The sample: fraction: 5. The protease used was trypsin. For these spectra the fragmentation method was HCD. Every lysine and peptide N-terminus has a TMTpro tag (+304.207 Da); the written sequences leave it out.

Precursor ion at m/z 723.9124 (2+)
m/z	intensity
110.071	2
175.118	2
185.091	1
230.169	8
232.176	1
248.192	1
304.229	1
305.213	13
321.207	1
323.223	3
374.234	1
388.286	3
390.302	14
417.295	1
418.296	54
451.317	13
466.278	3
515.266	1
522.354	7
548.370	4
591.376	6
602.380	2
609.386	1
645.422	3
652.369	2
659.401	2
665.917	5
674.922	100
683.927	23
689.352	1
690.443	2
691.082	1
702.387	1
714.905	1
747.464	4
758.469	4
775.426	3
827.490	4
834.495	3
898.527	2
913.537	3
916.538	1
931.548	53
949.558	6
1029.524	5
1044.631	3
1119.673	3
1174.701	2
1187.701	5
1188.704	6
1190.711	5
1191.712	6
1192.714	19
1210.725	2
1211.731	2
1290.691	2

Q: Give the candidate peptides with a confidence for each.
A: LPSGVS(ph)AK, firm

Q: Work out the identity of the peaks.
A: 674.922 is precursor-H3PO4^2+, 418.296 is b1, 931.548 is y7-H3PO4, 390.302 is a1, 451.317 is y1, 305.213 is tag ion, 522.354 is y2, 591.376 is y3-H3PO4, 1029.524 is y7, 747.464 is y5-H3PO4, 827.490 is b6-H3PO4, 758.469 is b5, 466.278 is y7-H3PO4^2+, 834.495 is y6-H3PO4, 898.527 is b7-H3PO4, 690.443 is y4-H3PO4, 659.401 is b4, 602.380 is b3, 515.266 is y7^2+, 714.905 is precursor-H2O^2+, 185.091 is internal PS, 374.234 is y5-H3PO4^2+, 689.352 is y3

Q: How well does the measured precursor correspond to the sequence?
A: Calculation gives m/z 723.9143, hence an error of -2.6 ppm.

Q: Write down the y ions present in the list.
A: y1, y2, y3 and y7.